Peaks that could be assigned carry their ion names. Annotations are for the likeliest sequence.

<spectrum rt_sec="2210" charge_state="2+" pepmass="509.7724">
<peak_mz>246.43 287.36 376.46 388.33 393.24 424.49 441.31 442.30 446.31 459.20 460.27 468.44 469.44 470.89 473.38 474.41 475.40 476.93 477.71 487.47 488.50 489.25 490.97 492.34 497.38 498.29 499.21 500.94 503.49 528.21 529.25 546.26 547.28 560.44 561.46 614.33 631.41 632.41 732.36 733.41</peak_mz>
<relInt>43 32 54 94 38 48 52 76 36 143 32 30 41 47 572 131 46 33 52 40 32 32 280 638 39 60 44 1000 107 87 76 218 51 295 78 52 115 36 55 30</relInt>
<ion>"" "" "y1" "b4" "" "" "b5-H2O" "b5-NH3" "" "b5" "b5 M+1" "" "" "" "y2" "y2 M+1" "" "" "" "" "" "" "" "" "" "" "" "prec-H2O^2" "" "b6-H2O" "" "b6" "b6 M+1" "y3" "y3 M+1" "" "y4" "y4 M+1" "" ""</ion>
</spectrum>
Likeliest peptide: NGDTASPK(+229.16)
How sure: confident, 99%
Chemical formula: C39[13C]4H72N11[15N]O16
Monoisotopic mass: 1017.5294 Da
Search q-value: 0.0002
Protein match: Protein disulfide-isomerase (P4hb, P09103)
Species: Mus musculus
Neutral mass: 1017.530 Da

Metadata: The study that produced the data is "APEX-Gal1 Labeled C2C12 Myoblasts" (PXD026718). Organism of origin: Mus musculus. Lysate methanol-precipitated, dissolved in urea, reduced with TCEP, alkylated with iodoacetamide, biotinylated proteins enriched on streptavidin beads, trypsin digested, TMT labeled and pooled; EASY PepMap RSLC C18 nanoLC on Orbitrap Fusion Tribrid. Sample conditions: strain: C2C12; material: myoblast cells; treatment: APEX-galectin-1 proximity labeling; extract: streptavidin enrichment of biotinylated proteins. Proteins were digested with trypsin. Run on Orbitrap Fusion, fragmented with CID. Low-resolution MS/MS; allow 0.5 m/z on fragment masses.